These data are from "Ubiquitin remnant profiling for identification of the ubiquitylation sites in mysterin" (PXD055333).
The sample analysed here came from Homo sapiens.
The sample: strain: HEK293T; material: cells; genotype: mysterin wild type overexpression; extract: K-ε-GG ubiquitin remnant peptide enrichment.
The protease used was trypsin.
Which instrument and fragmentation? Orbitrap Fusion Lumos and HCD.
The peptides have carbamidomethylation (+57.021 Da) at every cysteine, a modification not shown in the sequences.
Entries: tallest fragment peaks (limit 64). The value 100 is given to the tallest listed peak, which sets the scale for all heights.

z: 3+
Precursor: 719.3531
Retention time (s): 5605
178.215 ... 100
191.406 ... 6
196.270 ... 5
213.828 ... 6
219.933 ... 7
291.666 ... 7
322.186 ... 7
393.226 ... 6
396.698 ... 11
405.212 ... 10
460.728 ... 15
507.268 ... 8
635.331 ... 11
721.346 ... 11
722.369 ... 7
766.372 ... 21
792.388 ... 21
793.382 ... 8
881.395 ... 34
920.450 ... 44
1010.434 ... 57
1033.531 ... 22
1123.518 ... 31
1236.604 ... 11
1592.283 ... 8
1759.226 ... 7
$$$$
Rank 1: IK[+114.0429]SDYAQLLEDMQNAFR
Posterior probability: 99%
Not ruled out: none found
Mods: a diglycine remnant of ubiquitin on K2
Mass error: +0.3 ppm
Matched intensity: 65%
Bonds covered: 11 of 16
Protein: V-type proton ATPase catalytic subunit A (ATP6V1A, P38606)
Position in protein: 597-613
Taxon: Homo sapiens
Neutral mass: 2155.037 Da
Stretches of unproven order: I1-Y5, F16-R17
Peak annotations: 322.186 = y2, 393.226 = y3, 507.268 = y4, 635.331 = y5, 766.372 = y6, 881.395 = y7, 1010.434 = y8, 1123.518 = y9, 1236.604 = y10, 721.346 = b5, 792.388 = b6, 396.698 = b6(2+), 920.450 = b7, 460.728 = b7(2+), 1033.531 = b8